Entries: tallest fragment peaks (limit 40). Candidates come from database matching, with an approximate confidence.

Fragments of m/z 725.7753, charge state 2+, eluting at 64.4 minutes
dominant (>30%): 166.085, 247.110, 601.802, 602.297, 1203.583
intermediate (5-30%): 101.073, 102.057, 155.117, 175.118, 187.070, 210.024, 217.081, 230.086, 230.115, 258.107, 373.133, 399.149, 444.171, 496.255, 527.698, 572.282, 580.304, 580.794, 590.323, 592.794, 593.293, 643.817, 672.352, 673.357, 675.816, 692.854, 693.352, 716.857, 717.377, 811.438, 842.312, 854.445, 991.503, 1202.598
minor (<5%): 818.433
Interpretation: [Carbamidomethyl]-AEDAPDGETESSEG
Conf.: 0.25
Competing matches: AE[Carbamidomethyl]DAPDGETESSEG (0.10)
Measured neutral mass: 1449.536 Da
Explained peaks, assuming the first: 258.107 b2, 373.133 b3, 444.171 b4, 842.312 b8, 187.070 y2-H2O, 101.073 a1, 230.115 a2, 102.057 imm(E)

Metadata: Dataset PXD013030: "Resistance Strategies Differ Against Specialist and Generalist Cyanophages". Experimental condition: organism: Synechococcus; treatment: cyanophage infection. Enzyme used for proteolysis: trypsin. The fragmentation method was HCD, and the measurements were made on Q Exactive.